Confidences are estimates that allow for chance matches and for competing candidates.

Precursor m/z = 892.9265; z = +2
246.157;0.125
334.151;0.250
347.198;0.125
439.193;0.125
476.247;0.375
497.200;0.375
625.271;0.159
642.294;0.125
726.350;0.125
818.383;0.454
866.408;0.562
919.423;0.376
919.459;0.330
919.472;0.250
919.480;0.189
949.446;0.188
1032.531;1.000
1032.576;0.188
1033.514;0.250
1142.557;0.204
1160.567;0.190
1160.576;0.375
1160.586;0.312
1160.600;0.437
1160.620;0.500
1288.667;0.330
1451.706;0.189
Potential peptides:
1) GEFYQQLTNDLETAR (prob. 0.99)
Mods: none; Molecular formula: C77H117N21O28; Precursor mass error: +0.4 ppm; Explained intensity: 54%; Bonds covered: 8 of 14; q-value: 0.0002; Taxon: Escherichia coli; Neutral mass: 1783.838 Da; Order taken from the database: G1-F3, T8-L11, A14-R15
Fragment ions:
246.157;0.125 (y2)
334.151;0.250 (n/a)
347.198;0.125 (y3)
439.193;0.125 (n/a)
476.247;0.375 (y4)
497.200;0.375 (b4)
625.271;0.159 (b5)
642.294;0.125 (n/a)
726.350;0.125 (y12++)
818.383;0.454 (n/a)
866.408;0.562 (b7)
919.423;0.376 (n/a)
919.459;0.330 (y8)
919.472;0.250 (n/a)
919.480;0.189 (n/a)
949.446;0.188 (b8-H2O)
1032.531;1.000 (y9)
1032.576;0.188 (n/a)
1033.514;0.250 (n/a)
1142.557;0.204 (y10-H2O)
1160.567;0.190 (n/a)
1160.576;0.375 (n/a)
1160.586;0.312 (y10)
1160.600;0.437 (n/a)
1160.620;0.500 (n/a)
1288.667;0.330 (y11)
1451.706;0.189 (y12)

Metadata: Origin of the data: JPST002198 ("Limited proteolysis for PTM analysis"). Digestion enzyme: trypsin. Which instrument? TripleTOF 5600.